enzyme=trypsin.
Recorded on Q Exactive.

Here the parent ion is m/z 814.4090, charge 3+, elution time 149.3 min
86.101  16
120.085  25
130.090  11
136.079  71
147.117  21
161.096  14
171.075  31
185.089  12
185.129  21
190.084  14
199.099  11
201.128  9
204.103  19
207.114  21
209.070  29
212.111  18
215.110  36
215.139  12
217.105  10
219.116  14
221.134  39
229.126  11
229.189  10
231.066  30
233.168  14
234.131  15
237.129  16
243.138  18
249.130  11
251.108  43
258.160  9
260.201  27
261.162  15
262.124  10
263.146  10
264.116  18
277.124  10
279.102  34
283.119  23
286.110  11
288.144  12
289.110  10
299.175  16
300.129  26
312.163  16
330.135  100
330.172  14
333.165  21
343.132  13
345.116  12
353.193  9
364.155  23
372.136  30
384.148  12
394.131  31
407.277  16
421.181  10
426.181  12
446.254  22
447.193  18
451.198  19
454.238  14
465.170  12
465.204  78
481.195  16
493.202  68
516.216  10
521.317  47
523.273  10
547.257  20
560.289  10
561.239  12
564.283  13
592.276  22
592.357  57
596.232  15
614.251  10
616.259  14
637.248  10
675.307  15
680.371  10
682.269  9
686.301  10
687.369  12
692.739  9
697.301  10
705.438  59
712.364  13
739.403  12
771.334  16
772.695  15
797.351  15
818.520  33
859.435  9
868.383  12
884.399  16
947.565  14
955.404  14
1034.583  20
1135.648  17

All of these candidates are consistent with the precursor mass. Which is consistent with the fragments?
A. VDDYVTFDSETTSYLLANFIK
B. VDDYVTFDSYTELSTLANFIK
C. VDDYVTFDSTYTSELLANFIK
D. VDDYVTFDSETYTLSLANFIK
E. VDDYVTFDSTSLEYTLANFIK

Answer C: VDDYVTFDSTYTSELLANFIK.

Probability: 99%
Ions assigned: 86.101 imm L/I, 120.085 imm F, 130.090 y1-NH3, 136.079 imm Y, 147.117 y1, 215.110 b2, 260.201 y2, 261.162 y4 2+, 299.175 LAN internal, 312.163 SEL-H2O internal, 330.135 b3, 330.172 SEL internal, 333.165 ANF internal, 364.155 TFD internal, 394.131 DDY internal, 407.277 y3, 446.254 LANF internal, 465.204 a4, 481.195 YTSE internal, 493.202 b4, 521.317 y4, 564.283 a5, 592.276 b5, 592.357 y5, 675.307 b6-H2O, 705.438 y6, 818.520 y7, 947.565 y8, 955.404 b8, 1034.583 y9, 1135.648 y10